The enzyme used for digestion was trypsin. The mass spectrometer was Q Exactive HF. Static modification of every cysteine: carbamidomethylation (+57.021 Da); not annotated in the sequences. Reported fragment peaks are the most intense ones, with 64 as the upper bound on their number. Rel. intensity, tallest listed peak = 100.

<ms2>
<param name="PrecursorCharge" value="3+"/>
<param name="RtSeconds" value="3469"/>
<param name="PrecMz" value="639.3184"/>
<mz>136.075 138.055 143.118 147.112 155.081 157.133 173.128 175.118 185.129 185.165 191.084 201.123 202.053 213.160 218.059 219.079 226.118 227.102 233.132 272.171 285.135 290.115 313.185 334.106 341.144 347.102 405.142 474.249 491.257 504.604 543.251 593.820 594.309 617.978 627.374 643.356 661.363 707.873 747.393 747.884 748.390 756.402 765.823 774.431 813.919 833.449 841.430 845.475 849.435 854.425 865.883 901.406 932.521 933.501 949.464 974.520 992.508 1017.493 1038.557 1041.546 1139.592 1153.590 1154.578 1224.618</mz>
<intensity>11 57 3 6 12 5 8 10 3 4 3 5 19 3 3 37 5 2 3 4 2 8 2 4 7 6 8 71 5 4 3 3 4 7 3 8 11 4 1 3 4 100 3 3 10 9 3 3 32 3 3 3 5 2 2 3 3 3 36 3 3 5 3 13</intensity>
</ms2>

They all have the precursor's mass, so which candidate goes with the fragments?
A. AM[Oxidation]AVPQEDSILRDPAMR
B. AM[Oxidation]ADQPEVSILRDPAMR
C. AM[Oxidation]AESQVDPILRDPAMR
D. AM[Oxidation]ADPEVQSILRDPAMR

(D)

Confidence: confident
Labelled peaks: b2-CH4SO 155.081 | int(SI-CO) 173.128 | y1 175.118 | a2 191.084 | int(SI) 201.123 | b2 219.079 | b3-CH4SO 226.118 | int(PE) 227.102 | b3 290.115 | int(M[Oxidation]AD) 334.106 | b4-CH4SO 341.144 | b4 405.142 | y4 474.249 | y10 2+ 593.820 | precursor-CH4SO 3+ 617.978 | y11 2+ 643.356 | y12 2+ 707.873 | y13-H2O 2+ 747.393 | y13-NH3 2+ 747.884 | y13-NH3 2+ iso1 748.390 | y13 2+ 756.402 | y14 2+ 813.919 | y7-NH3 841.430 | y15 2+ 849.435 | y9-NH3 1041.546